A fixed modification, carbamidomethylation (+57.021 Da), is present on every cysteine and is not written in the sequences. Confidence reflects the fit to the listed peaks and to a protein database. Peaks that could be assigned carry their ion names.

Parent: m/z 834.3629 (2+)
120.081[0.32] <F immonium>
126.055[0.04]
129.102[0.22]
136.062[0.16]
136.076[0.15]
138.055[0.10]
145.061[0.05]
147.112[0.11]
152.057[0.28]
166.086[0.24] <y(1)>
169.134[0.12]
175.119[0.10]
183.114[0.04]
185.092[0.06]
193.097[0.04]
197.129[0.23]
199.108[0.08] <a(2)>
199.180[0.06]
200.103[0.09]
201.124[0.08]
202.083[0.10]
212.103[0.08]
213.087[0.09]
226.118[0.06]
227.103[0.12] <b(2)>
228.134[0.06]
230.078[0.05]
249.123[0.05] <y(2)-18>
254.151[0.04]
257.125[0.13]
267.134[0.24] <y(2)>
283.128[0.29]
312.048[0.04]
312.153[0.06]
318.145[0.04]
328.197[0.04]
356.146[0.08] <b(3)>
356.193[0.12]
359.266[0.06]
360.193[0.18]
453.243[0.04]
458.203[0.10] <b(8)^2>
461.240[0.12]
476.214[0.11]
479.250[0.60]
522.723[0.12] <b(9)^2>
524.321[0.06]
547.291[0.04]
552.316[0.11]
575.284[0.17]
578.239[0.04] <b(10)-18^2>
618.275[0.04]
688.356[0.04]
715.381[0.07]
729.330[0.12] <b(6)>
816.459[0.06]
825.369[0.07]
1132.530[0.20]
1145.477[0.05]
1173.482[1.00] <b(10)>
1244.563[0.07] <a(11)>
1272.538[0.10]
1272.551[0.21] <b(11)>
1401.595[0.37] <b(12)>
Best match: PEEVHHGEEEVETF
Confidence: 0.99
Modified residues: none
Intensity explained: 37%
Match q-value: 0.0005
Protein match: Heat shock protein HSP 90-beta (Hsp90ab1, P11499)
Location: 2-15
Neutral mass: 1666.711 Da
Peptide ends: one end was not made by the enzyme

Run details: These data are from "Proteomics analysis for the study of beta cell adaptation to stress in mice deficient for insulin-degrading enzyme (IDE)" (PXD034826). The biological source of the sample is Mus musculus. Sample conditions: strain: NOD; material: pancreatic islets. The sample was digested using trypsin. The spectra were recorded on timsTOF. Fragment peaks have been charge-reduced to 1+ wherever their charge could be determined.